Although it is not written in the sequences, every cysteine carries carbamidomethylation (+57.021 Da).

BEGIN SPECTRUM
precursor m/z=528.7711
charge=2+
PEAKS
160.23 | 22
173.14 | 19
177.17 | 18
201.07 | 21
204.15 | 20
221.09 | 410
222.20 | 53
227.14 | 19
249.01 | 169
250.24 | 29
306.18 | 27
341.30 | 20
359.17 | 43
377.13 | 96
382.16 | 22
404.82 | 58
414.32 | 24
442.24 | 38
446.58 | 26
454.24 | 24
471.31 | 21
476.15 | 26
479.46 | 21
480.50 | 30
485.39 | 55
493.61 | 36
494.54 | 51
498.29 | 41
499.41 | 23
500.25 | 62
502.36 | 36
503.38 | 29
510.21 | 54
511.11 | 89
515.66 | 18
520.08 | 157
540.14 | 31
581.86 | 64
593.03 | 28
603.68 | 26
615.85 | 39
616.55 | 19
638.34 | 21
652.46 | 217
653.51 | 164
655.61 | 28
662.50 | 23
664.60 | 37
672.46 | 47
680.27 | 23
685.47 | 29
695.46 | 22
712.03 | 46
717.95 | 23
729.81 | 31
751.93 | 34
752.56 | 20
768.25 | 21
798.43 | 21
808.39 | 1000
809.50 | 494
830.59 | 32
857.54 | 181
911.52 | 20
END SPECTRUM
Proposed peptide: TFGVDGYGIK [0.95]
Theoretical neutral mass: 1055.5288 Da; Backbone bonds with an ion: 3 of 9; Precursor neutral mass: 1055.528 Da; Stretches of unproven order: T1-F2, D5-K10
Annotation: 652.46 -> y6; 808.39 -> y8; 249.01 -> b2; 306.18 -> b3; 221.09 -> a2; 377.13 -> a4; 809.50 -> y8 iso1

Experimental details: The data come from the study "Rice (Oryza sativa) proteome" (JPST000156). The sample analysed here came from Oryza sativa. Sample details: material: undifferentiated cultured cells; extract: tryptic digest. Peptides were generated by digestion with trypsin. Run on LTQ Orbitrap. Fragment m/z values are accurate only to about 0.5.